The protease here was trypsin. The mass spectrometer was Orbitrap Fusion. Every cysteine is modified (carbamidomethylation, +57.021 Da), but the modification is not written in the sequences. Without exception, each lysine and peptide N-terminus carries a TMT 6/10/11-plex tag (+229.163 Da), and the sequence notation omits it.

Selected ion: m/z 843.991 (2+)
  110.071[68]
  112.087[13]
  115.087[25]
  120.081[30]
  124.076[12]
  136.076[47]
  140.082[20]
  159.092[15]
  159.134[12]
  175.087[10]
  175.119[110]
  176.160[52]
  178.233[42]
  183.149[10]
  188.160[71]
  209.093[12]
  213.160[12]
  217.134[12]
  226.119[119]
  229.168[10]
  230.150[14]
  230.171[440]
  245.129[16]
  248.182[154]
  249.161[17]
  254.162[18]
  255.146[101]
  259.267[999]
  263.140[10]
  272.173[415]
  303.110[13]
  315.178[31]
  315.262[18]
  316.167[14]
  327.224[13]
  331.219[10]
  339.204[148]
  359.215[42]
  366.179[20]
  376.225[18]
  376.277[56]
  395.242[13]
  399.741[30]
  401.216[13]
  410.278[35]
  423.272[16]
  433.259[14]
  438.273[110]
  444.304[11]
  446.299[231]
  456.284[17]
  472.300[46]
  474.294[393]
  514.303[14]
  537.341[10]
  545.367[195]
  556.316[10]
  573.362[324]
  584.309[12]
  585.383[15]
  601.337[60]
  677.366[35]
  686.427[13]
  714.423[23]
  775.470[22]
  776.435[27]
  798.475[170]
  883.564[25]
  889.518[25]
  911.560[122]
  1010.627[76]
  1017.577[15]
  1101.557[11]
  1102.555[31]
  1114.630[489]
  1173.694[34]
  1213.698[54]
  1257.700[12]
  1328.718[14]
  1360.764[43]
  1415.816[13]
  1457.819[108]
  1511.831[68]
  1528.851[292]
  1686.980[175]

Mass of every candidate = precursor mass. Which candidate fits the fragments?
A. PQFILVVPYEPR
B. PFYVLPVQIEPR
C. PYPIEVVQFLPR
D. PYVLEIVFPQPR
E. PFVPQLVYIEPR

E - PFVPQLVYIEPR.

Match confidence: near certain, 99%
Fragment annotation: 1114.630 is y9; 230.171 is whole tag; 272.173 is y2; 474.294 is b2; 573.362 is b3; 446.299 is a2; 545.367 is a3; 1686.980 is prec; 798.475 is b5; 339.204 is internal PQL; 911.560 is b6; 226.119 is internal PQ; 175.119 is y1; 438.273 is internal VPQL; 255.146 is y2-NH3; 1010.627 is b7; 601.337 is internal PQLVY; 1213.698 is y10; 136.076 is Y immonium; 1360.764 is y11; 677.366 is y5; 1173.694 is b8; 120.081 is F immonium; 776.435 is y6; 889.518 is y7; 883.564 is a6; 714.423 is internal PQLVYI; 254.162 is y2-H2O; 376.225 is internal LVY; 456.284 is b2-H2O; 1017.577 is y8; 514.303 is y4; 112.087 is R-NH3 immonium; 1415.816 is b10; 327.224 is b1; 401.216 is y3; 213.160 is internal LV; 263.140 is internal VY